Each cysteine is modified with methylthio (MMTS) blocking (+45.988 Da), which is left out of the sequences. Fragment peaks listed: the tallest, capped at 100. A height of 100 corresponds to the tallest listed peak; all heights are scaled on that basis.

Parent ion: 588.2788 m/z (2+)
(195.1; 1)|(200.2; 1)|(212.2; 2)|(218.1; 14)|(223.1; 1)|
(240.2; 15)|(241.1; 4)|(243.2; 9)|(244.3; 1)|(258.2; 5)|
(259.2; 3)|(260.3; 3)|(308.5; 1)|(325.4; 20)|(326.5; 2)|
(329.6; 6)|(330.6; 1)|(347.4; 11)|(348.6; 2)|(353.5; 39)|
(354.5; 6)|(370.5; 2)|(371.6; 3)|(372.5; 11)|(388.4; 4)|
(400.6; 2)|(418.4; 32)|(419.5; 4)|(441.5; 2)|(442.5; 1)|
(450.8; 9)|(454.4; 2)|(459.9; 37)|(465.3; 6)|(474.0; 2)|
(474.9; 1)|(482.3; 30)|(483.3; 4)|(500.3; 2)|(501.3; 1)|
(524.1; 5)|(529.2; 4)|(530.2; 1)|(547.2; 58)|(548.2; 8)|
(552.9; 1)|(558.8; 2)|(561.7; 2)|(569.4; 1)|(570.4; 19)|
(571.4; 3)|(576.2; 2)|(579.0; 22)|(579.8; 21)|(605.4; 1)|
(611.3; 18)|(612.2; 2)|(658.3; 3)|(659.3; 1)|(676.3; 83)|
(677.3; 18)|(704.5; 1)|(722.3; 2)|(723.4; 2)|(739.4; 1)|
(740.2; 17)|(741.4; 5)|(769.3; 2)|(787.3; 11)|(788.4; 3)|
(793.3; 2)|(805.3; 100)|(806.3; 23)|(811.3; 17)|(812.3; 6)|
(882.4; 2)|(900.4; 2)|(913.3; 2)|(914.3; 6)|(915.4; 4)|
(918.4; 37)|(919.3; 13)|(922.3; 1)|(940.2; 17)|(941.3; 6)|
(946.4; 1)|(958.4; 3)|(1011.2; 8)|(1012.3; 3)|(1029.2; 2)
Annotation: y2 at 218.1, b2-H2O at 240.2, y8-H2O²⁺ at 450.8, y8²⁺ at 459.9, b4-H2O at 482.3, y5-H2O at 529.2, y5 at 547.2, y5 M+1 at 548.2, p-H2O²⁺ at 579.0, b5-H2O at 611.3, y6-H2O at 658.3, y6 at 676.3, y6 M+1 at 677.3, b6-H2O at 740.2, y7-H2O at 787.3, y7 at 805.3, y7 M+1 at 806.3, b7-H2O at 811.3, y8-H2O at 900.4, y8 at 918.4, y8 M+1 at 919.3, b8-H2O at 940.2, b8 at 958.4
Proposed sequence: EQIEEEAEAK
Conf.: high, 90%
Calculated mass: 1174.5354 Da
Share of listed intensity explained: 64%
Source protein: Myosin heavy chain, muscle (BEMITA_LOCUS1370, A0A9P0A0Z4)
Location: 1347-1356
Neutral mass: 1174.543 Da
Order not fixed by the main ion series: E1-Q2, E6-E8, A9-K10

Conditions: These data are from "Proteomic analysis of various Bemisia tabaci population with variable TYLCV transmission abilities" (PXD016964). Taxonomy: Bemisia tabaci. Recorded for this sample: material: whole adult insects; medium: cotton seedlings. The proteins had been digested by trypsin. These spectra were measured on LTQ Orbitrap Velos. Fragment masses are of low resolution, good to about 0.5 m/z.